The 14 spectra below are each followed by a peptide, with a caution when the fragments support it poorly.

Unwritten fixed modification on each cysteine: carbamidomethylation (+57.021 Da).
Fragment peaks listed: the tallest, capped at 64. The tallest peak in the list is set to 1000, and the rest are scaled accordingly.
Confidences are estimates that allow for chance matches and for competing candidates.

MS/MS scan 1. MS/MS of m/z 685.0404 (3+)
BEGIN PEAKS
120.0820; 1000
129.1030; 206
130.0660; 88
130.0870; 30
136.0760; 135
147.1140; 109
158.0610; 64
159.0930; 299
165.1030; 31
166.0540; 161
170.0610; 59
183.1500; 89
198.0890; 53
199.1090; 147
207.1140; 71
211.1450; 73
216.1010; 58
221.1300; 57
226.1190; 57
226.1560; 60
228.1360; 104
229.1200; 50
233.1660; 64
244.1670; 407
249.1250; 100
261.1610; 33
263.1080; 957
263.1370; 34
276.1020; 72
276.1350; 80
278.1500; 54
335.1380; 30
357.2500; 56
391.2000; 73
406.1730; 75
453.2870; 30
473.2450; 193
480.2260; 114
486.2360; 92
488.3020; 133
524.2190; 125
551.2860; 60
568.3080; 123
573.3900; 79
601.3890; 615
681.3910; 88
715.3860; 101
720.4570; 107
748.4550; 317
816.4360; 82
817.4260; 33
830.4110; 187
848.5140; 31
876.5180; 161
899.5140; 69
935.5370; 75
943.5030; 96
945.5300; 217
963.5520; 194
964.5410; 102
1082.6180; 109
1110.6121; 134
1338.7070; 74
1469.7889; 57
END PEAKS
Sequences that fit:
- RAFLLFQSFLDNKPLPM[Oxidation] 99%
Modified residues: oxidation on M17 | Precursor error: +6.2 ppm | Precursor neutral mass: 2052.099 Da | Residues whose order the peaks leave open: R1-L4, N12-K13, P14-L15
Ion assignments:
120.0820 → imm(F)
166.0540 → y1
183.1500 → internal PL-CO
198.0890 → internal QS-H2O
199.1090 → y2-CH4SO
211.1450 → internal PL
216.1010 → internal QS
226.1560 → internal KP
229.1200 → internal LD
233.1660 → internal FL-CO
261.1610 → internal FL
263.1080 → y2
276.1350 → internal FQ
453.2870 → internal NKPL
473.2450 → y4
488.3020 → b4
573.3900 → a5
601.3890 → b5
715.3860 → y6
720.4570 → a6
748.4550 → b6
830.4110 → y7
876.5180 → b7
935.5370 → b16-H2O++
943.5030 → y8
945.5300 → b8-H2O
963.5520 → b8
1082.6180 → a9
1110.6121 → b9
1338.7070 → b11

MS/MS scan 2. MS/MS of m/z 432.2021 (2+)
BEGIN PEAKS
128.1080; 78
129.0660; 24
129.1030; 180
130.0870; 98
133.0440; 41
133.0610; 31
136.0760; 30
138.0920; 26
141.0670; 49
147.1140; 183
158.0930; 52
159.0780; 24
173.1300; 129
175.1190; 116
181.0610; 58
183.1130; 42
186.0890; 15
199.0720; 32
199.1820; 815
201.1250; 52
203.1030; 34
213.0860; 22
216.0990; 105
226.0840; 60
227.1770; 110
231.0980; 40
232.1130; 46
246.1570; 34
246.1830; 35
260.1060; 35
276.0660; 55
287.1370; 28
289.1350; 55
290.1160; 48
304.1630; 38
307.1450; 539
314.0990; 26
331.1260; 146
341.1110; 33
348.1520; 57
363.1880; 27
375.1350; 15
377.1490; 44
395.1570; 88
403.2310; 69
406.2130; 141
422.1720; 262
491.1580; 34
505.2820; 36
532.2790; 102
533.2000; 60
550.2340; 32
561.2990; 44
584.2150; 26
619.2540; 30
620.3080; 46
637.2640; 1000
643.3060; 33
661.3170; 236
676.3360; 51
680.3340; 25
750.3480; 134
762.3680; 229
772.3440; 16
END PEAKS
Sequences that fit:
- ENDVCVK 90%
Modified residues: only the fixed ones | Precursor error: +4.8 ppm | Precursor neutral mass: 862.390 Da | Residues whose order the peaks leave open: E1-N2
Ion assignments:
129.1030 → y1-H2O
130.0870 → y1-NH3
133.0440 → imm(C(cam))
147.1140 → y1
216.0990 → a2
226.0840 → b2-H2O
246.1830 → y2
331.1260 → a3
341.1110 → b3-H2O
406.2130 → y3
505.2820 → y4
620.3080 → y5

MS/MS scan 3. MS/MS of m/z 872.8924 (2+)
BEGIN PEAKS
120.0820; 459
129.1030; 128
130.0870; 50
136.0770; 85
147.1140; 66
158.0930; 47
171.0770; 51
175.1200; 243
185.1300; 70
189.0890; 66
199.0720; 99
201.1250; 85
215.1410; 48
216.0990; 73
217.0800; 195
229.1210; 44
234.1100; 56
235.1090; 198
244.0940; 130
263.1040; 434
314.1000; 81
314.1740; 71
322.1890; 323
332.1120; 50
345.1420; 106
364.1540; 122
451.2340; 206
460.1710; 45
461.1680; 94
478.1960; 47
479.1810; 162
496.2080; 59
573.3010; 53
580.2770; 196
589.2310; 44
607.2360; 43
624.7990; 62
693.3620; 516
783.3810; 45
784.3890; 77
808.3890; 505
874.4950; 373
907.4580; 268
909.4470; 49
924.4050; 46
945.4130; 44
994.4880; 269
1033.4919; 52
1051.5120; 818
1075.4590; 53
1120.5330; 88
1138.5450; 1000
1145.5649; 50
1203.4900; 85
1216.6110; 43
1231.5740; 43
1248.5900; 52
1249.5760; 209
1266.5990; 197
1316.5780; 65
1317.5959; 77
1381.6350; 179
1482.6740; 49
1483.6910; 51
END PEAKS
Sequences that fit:
- FDTDQSGSVDLEEFR 99%
Modified residues: none | Precursor error: +6.6 ppm | Precursor neutral mass: 1743.770 Da | Residues whose order the peaks leave open: F1-D2
Ion assignments:
120.0820 → imm(F)
158.0930 → y1-NH3
175.1200 → y1
201.1250 → internal DL-CO
216.0990 → internal QS
229.1210 → internal DL
235.1090 → a2
244.0940 → internal DQ
263.1040 → b2
314.1000 → internal DTD-H2O
322.1890 → y2
332.1120 → internal DTD
345.1420 → internal TDQ
364.1540 → b3
451.2340 → y3
460.1710 → internal DTDQ
461.1680 → b4-H2O
479.1810 → b4
580.2770 → y4
589.2310 → b5-H2O
607.2360 → b5
624.7990 → y11-H2O++
693.3620 → y5
808.3890 → y6
907.4580 → y7
994.4880 → y8
1033.4919 → y9-H2O
1051.5120 → y9
1120.5330 → y10-H2O
1138.5450 → y10
1248.5900 → y11-H2O
1249.5760 → y11-NH3
1266.5990 → y11
1381.6350 → y12
1482.6740 → y13

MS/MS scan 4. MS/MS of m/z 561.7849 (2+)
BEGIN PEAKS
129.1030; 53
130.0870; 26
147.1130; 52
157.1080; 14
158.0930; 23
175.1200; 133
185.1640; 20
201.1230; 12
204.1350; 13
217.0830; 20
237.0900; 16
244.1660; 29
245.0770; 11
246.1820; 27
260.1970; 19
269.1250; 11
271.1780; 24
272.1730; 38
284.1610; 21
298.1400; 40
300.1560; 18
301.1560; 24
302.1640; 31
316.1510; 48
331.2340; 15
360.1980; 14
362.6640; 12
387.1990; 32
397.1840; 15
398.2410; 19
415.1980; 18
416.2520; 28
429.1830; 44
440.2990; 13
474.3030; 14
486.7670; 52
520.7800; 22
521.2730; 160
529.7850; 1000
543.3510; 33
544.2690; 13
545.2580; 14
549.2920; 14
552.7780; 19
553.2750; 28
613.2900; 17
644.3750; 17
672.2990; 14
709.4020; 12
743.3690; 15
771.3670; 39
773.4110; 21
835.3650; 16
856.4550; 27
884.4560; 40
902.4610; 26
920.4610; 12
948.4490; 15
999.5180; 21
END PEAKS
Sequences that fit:
- REEM[Oxidation]SSVLR 90%
Modified residues: oxidation on M4 | Precursor error: +4.8 ppm | Precursor neutral mass: 1121.555 Da | Residues whose order the peaks leave open: R1-E3, M4-S5, S6-V7
Ion assignments:
157.1080 → y1-H2O
158.0930 → y1-NH3
175.1200 → y1
269.1250 → b2-NH3
271.1780 → y2-NH3
387.1990 → a3
397.1840 → b3-H2O
415.1980 → b3
474.3030 → y4
529.7850 → p-CH4SO++
552.7780 → p-H2O++
553.2750 → p-NH3++
644.3750 → y6-CH4SO
672.2990 → b6-CH4SO
771.3670 → b7-CH4SO
835.3650 → b7
884.4560 → b8-CH4SO
902.4610 → y8-CH4SO
920.4610 → a8
948.4490 → b8

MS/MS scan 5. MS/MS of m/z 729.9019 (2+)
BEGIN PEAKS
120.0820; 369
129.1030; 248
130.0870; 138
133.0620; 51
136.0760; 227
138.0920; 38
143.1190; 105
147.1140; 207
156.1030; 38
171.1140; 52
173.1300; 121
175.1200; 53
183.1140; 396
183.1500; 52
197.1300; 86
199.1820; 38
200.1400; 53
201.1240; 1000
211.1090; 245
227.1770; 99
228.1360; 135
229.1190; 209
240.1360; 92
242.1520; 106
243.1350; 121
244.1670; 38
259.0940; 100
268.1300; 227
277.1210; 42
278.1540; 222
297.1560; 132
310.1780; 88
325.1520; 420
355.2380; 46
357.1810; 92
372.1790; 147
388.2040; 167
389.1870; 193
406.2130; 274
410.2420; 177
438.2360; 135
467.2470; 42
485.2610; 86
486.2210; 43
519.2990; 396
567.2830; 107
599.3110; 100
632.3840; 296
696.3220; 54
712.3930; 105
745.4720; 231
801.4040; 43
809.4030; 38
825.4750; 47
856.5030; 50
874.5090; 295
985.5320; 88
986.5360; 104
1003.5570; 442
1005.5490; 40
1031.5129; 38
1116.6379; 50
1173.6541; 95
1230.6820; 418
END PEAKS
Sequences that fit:
- EVGGLEELLLQMK 99%
Modified residues: none | Precursor error: +6.4 ppm | Precursor neutral mass: 1457.789 Da | Residues whose order the peaks leave open: E1-V2
Ion assignments:
129.1030 → y1-H2O
130.0870 → y1-NH3
143.1190 → internal GL-CO
147.1140 → y1
171.1140 → internal GL
199.1820 → internal LL-CO
201.1240 → a2
211.1090 → b2-H2O
227.1770 → internal LL
228.1360 → internal GGL
229.1190 → b2
242.1520 → internal LQ
243.1350 → internal LE
259.0940 → internal EE
268.1300 → b3-H2O
278.1540 → y2
325.1520 → b4-H2O
355.2380 → internal LLQ
357.1810 → internal GGLE
372.1790 → internal LEE
388.2040 → y3-H2O
389.1870 → y3-NH3
406.2130 → y3
438.2360 → b5-H2O
485.2610 → internal LEEL
519.2990 → y4
567.2830 → b6-H2O
632.3840 → y5
696.3220 → b7-H2O
745.4720 → y6
809.4030 → b8-H2O
856.5030 → y7-H2O
874.5090 → y7
985.5320 → y8-H2O
986.5360 → y8-NH3
1003.5570 → y8
1116.6379 → y9
1173.6541 → y10
1230.6820 → y11

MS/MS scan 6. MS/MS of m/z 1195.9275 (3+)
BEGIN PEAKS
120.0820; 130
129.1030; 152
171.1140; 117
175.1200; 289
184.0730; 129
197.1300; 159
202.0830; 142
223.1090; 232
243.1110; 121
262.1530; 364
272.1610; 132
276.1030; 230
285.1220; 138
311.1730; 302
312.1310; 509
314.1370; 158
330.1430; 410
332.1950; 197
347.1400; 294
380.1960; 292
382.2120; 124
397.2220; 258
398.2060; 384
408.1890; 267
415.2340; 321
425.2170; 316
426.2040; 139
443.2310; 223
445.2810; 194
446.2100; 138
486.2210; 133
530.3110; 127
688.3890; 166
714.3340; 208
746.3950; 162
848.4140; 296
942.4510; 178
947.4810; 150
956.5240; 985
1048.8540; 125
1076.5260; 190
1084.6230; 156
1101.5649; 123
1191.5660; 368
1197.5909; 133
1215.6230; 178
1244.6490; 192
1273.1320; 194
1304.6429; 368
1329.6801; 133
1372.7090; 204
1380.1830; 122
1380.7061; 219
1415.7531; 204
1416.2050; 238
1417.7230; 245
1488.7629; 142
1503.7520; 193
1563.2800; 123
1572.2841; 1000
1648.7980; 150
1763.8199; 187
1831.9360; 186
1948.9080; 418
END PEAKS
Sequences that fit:
- GANSIPTDATIDLDEQISQLMQCKPLSEQQVR 50%
- GANSLPTDATLDLDEQISQLMQCKPLSEQQVR 50%
Precursor neutral mass: 3584.761 Da
Ion assignments, assuming the first:
175.1200 → y1
243.1110 → b3
312.1310 → b4-H2O
314.1370 → internal PTD
330.1430 → b4
415.2340 → a5
425.2170 → b5-H2O
426.2040 → b5-NH3
443.2310 → b5
486.2210 → internal LDEQ
530.3110 → y4
746.3950 → y6
956.5240 → y8
1084.6230 → y9
1101.5649 → y18++
1215.6230 → y20++
1244.6490 → y10
1273.1320 → y21++
1329.6801 → y22++
1372.7090 → y11
1380.1830 → y23++
1503.7520 → y12
1563.2800 → y27-H2O++
1572.2841 → y27++
1831.9360 → y15

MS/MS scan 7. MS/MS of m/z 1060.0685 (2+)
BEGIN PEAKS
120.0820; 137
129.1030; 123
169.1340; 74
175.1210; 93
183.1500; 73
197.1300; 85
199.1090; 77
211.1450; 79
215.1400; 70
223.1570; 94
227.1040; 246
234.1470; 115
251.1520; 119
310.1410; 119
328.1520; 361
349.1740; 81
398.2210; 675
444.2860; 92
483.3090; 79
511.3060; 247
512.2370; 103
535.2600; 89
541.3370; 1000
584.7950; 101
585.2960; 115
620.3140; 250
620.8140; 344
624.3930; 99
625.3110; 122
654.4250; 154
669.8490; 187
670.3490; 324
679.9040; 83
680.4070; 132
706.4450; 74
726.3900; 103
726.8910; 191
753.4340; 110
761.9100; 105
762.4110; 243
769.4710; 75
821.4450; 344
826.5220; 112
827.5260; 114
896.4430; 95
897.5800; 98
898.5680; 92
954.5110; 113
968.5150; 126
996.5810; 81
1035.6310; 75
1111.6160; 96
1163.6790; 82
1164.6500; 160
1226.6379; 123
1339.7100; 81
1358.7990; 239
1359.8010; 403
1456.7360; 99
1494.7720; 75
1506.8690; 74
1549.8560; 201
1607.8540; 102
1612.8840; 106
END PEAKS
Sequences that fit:
- ELPETPLLDDGAVDIPPVTK 90%
Modified residues: none | Precursor error: +6.1 ppm | Precursor neutral mass: 2118.122 Da | Residues whose order the peaks leave open: E1-T5, P6-L7, G11-D14, P17-K20
Ion assignments:
129.1030 → y1-H2O
215.1400 → a2
310.1410 → internal PET-H2O
328.1520 → internal PET
444.2860 → y4
541.3370 → y5
654.4250 → y6
762.4110 → b7-H2O
996.5810 → y10
1111.6160 → y11
1226.6379 → y12
1339.7100 → y13
1549.8560 → y15

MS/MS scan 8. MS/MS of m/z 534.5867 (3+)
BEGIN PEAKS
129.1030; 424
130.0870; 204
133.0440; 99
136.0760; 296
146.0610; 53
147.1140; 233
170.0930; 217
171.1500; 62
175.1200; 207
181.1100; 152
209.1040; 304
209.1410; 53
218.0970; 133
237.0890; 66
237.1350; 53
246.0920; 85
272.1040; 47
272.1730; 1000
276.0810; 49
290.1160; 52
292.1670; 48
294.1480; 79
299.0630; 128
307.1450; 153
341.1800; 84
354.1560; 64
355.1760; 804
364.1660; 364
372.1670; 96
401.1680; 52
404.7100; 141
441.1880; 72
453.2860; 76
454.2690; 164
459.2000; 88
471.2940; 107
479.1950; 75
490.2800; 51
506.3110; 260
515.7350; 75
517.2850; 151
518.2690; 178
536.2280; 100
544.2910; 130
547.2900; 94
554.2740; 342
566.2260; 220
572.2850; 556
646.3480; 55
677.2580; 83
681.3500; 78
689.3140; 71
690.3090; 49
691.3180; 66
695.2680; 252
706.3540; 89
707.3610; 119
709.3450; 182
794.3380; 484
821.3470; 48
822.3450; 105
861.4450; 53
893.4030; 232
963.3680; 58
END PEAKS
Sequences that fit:
- HAYSLHVVESDGCK 99%
Modified residues: only the fixed ones | Precursor error: +4.9 ppm | Precursor neutral mass: 1600.738 Da | Residues whose order the peaks leave open: H1-A2
Ion assignments:
129.1030 → y1-H2O
130.0870 → y1-NH3
133.0440 → imm(C(cam))
136.0760 → imm(Y)
147.1140 → y1
181.1100 → a2
209.1040 → b2
209.1410 → internal HV-CO
237.1350 → internal HV
290.1160 → y2-NH3
307.1450 → y2
354.1560 → b3-H2O
355.1760 → b6++
364.1660 → y3
372.1670 → b3
404.7100 → b7++
441.1880 → b4-H2O
459.2000 → b4
479.1950 → y4
515.7350 → y9++
544.2910 → a5
554.2740 → b5-H2O
566.2260 → y5
572.2850 → b5
677.2580 → y6-H2O
681.3500 → a6
695.2680 → y6
709.3450 → b6
794.3380 → y7
893.4030 → y8

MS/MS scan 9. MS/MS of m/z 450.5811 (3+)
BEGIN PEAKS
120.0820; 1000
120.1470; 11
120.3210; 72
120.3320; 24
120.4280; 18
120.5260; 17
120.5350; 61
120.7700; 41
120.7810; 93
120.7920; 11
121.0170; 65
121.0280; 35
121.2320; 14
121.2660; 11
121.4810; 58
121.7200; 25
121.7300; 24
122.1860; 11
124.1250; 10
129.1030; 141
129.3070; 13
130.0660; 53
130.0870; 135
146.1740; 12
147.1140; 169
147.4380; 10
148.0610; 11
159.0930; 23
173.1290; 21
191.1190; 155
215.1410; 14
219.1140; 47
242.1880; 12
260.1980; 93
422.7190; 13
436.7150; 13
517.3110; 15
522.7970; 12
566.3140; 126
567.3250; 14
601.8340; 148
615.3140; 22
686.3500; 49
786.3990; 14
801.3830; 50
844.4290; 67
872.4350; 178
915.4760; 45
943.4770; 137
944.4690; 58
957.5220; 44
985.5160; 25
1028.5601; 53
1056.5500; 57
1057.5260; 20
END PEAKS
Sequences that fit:
- FASLREEWALK 99%
Modified residues: none | Precursor error: +5.6 ppm | Precursor neutral mass: 1348.721 Da | Residues whose order the peaks leave open: L4-E7, W8-A9
Ion assignments:
120.0820 → imm(F)
129.1030 → y1-H2O
130.0870 → y1-NH3
147.1140 → y1
159.0930 → imm(W)
191.1190 → a2
219.1140 → b2
242.1880 → y2-H2O
260.1980 → y2
517.3110 → y4
522.7970 → y8++
566.3140 → y9++
601.8340 → y10++

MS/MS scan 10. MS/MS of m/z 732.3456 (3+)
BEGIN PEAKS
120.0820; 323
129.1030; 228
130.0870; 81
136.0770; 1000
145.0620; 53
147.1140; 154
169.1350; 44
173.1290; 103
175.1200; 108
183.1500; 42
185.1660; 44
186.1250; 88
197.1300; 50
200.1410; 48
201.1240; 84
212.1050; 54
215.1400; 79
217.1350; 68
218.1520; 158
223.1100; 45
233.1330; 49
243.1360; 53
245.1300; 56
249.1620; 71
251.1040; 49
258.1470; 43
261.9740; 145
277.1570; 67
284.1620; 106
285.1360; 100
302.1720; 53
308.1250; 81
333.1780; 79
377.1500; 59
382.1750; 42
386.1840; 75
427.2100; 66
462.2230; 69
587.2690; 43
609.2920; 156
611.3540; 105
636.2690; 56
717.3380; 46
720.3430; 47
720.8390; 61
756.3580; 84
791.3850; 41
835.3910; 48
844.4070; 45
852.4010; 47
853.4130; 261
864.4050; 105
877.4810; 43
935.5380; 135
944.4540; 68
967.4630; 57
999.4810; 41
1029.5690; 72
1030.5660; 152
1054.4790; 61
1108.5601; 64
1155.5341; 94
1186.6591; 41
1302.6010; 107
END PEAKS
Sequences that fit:
- SGYSITFHFTSNPFFEDAK 99%
Modified residues: none | Precursor error: +6.5 ppm | Precursor neutral mass: 2194.015 Da | Residues whose order the peaks leave open: S1-G2, S4-I5
Ion assignments:
120.0820 → imm(F)
129.1030 → y1-H2O
130.0870 → y1-NH3
136.0770 → imm(Y)
145.0620 → b2
147.1140 → y1
197.1300 → internal IT-H2O
200.1410 → y2-H2O
201.1240 → y2-NH3
212.1050 → internal NP
215.1400 → internal IT
217.1350 → internal PF-CO
218.1520 → y2
223.1100 → internal YS-CO
245.1300 → internal PF
251.1040 → internal YS
284.1620 → internal SIT-H2O
285.1360 → internal FH
302.1720 → internal SIT
308.1250 → b3
333.1780 → y3
377.1500 → b4-H2O
386.1840 → internal TFH
427.2100 → y7++
462.2230 → y4
609.2920 → b6
636.2690 → internal PFFED
720.3430 → b13++
720.8390 → b13++ iso1
756.3580 → b7
835.3910 → y7-H2O
844.4070 → y14++
853.4130 → y7
944.4540 → y16++
967.4630 → y8
1054.4790 → y9
1155.5341 → y10
1302.6010 → y11

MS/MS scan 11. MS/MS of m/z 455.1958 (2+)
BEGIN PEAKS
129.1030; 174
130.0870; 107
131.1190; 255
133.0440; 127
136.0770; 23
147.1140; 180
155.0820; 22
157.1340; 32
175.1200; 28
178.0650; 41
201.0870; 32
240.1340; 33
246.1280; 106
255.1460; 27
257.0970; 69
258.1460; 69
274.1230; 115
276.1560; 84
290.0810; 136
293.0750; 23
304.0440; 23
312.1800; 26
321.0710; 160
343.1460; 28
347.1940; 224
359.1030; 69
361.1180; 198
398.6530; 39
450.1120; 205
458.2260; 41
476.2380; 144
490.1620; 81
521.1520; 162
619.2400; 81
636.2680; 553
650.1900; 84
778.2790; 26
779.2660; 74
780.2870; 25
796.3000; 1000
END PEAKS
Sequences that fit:
- ICCEAEK 99%
Modified residues: only the fixed ones | Precursor error: +4.2 ppm | Precursor neutral mass: 908.377 Da | Residues whose order the peaks leave open: none
Ion assignments:
129.1030 → y1-H2O
130.0870 → y1-NH3
133.0440 → imm(C(cam))
147.1140 → y1
201.0870 → internal EA
246.1280 → a2
258.1460 → y2-H2O
274.1230 → b2
276.1560 → y2
290.0810 → internal CE
293.0750 → internal CC-CO
321.0710 → internal CC
347.1940 → y3
361.1180 → internal CEA
398.6530 → y6++
450.1120 → internal CCE
458.2260 → y4-H2O
476.2380 → y4
490.1620 → internal CEAE
521.1520 → internal CCEA
619.2400 → y5-NH3
636.2680 → y5
779.2660 → y6-NH3
796.3000 → y6

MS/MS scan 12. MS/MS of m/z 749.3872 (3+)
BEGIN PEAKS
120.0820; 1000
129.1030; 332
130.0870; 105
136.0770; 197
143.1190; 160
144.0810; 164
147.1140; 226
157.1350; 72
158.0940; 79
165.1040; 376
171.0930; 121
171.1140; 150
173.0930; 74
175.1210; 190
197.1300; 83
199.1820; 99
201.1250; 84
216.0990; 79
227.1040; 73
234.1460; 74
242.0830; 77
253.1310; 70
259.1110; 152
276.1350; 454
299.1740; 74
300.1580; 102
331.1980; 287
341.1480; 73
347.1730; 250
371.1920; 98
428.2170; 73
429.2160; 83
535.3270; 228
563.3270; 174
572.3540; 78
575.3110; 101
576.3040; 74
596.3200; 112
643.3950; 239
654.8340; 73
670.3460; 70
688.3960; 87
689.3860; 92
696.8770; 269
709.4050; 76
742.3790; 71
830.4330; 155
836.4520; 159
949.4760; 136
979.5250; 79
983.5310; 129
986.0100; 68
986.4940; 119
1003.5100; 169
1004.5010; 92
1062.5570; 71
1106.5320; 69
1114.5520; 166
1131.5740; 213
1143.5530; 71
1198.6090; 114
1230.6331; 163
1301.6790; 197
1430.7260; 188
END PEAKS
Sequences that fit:
- FQAVEAGIEAVQNNEEELKK 90%
Modified residues: none | Precursor error: +7.6 ppm | Precursor neutral mass: 2245.140 Da | Residues whose order the peaks leave open: F1-Q2, V4-I8, N13-K19
Ion assignments:
120.0820 → imm(F)
129.1030 → y1-H2O
130.0870 → y1-NH3
147.1140 → y1
259.1110 → b2-NH3
276.1350 → b2
299.1740 → internal QAV
300.1580 → internal AVE
347.1730 → b3
371.1920 → internal AVEA
428.2170 → internal QAVE
429.2160 → b4-NH3
986.0100 → y18++
986.4940 → y8-NH3
1003.5100 → y8
1114.5520 → y9-NH3
1131.5740 → y9
1230.6331 → y10
1301.6790 → y11
1430.7260 → y12

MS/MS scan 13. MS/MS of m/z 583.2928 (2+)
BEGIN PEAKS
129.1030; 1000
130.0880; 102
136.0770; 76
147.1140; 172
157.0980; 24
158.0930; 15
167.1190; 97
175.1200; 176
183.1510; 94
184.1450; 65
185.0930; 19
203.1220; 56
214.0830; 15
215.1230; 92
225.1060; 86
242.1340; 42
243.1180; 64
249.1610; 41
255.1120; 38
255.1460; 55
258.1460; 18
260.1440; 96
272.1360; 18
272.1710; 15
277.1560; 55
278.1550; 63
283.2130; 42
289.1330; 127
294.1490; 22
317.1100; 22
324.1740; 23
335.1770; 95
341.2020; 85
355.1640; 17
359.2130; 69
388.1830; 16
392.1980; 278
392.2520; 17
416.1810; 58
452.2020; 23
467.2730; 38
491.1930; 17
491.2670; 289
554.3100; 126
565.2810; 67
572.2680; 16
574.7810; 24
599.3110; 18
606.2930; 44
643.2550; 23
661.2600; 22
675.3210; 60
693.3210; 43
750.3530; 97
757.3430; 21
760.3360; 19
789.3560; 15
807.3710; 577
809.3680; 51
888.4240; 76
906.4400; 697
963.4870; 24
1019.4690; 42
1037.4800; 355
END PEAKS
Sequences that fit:
- KMVGGSDVGGMK 99%
Modified residues: none | Precursor error: +6.8 ppm | Precursor neutral mass: 1164.571 Da | Residues whose order the peaks leave open: none
Ion assignments:
129.1030 → y1-H2O
130.0880 → y1-NH3
147.1140 → y1
157.0980 → internal VG
242.1340 → b2-H2O
243.1180 → b2-NH3
260.1440 → b2
272.1360 → b6-NH3++
278.1550 → y2
317.1100 → internal GGSD
335.1770 → y3
341.2020 → b3-H2O
359.2130 → b3
392.1980 → y4
491.2670 → y5
574.7810 → p-NH3++
606.2930 → y6
675.3210 → b7
693.3210 → y7
750.3530 → y8
789.3560 → y9-H2O
807.3710 → y9
888.4240 → b10
906.4400 → y10
1019.4690 → b11
1037.4800 → y11

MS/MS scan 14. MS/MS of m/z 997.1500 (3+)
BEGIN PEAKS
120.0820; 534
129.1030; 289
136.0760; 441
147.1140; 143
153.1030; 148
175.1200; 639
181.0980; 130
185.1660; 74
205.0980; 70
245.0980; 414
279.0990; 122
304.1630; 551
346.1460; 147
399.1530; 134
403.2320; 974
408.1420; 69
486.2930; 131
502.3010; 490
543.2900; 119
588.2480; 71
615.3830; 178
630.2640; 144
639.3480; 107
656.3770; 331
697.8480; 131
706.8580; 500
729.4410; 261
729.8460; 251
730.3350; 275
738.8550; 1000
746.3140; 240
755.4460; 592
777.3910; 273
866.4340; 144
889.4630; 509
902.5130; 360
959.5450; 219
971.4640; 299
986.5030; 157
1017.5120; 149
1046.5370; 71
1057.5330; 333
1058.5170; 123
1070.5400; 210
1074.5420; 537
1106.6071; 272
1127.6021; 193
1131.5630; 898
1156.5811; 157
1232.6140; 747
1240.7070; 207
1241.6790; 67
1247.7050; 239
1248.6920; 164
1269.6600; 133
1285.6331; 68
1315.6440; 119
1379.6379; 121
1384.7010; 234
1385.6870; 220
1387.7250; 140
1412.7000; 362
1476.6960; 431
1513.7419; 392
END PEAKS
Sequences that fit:
- KTNQALVFGFYDEPM[Oxidation]TGGQCNLVVER 99%
Modified residues: oxidation on M15 | Precursor error: +5.7 ppm | Precursor neutral mass: 2988.428 Da | Residues whose order the peaks leave open: K1-A5, C20-N21
Ion assignments:
120.0820 → imm(F)
136.0760 → imm(Y)
175.1200 → y1
205.0980 → internal FG
245.0980 → internal PM[Oxidation]
279.0990 → internal YD
304.1630 → y2
346.1460 → internal PM[Oxidation]T
403.2320 → y3
408.1420 → internal YDE
502.3010 → y4
543.2900 → b5
588.2480 → internal PM[Oxidation]TGGQ
615.3830 → y5
639.3480 → b6-NH3
656.3770 → b6
706.8580 → y13-CH4SO++
729.8460 → y13-H2O++
730.3350 → y13-NH3++
738.8550 → y13++
755.4460 → b7
889.4630 → y7
902.5130 → b8
959.5450 → b9
1017.5120 → y8
1074.5420 → y9
1106.6071 → b10
1131.5630 → y10
1232.6140 → y11
1241.6790 → a11
1269.6600 → b11
1315.6440 → y12-CH4SO
1379.6379 → y12
1384.7010 → b12
1412.7000 → y13-CH4SO
1476.6960 → y13
1513.7419 → b13

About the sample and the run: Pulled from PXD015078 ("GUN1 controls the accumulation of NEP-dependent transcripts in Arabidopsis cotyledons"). Organism of origin: Arabidopsis thaliana. Digestion of the proteins employed trypsin. Spectrometer: Q Exactive.